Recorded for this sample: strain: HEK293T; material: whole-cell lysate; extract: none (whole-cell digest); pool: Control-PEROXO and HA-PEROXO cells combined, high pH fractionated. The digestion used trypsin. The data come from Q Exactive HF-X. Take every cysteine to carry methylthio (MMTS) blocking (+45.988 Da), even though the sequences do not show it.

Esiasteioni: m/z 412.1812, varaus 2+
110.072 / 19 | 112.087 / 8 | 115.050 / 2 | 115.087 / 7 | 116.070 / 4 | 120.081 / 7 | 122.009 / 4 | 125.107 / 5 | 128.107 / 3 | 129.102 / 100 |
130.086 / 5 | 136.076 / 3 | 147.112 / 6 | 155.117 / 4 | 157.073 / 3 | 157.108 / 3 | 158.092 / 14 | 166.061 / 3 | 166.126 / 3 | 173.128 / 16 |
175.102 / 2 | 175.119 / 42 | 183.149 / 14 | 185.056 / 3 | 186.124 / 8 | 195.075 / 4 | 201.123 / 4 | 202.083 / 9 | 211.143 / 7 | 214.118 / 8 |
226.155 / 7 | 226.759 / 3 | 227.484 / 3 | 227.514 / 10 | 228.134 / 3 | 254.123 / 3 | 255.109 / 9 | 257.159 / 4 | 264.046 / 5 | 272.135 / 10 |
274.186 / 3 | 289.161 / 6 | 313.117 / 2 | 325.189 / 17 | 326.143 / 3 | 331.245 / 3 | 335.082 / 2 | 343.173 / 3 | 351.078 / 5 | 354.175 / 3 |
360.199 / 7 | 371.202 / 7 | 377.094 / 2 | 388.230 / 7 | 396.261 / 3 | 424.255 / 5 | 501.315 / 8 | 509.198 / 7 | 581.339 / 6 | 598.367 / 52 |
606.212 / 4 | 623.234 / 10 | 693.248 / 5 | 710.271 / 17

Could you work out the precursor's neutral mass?
822.348 Da, i.e. (m/z − 1.00728) × 2.

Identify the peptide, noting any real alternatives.
1) LSNCANR 99%

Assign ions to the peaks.
mz,ion
112.087,imm R-17
157.108,y(1)-18
158.092,y(1)-17
173.128,a(2)
175.119,y(1)
201.123,b(2)
272.135,y(2)-17
289.161,y(2)
335.082,NCA internal
343.173,y(3)-17
351.078,SNC internal
360.199,y(3)
509.198,y(4)
606.212,y(5)-17
623.234,y(5)
693.248,y(6)-17
710.271,y(6)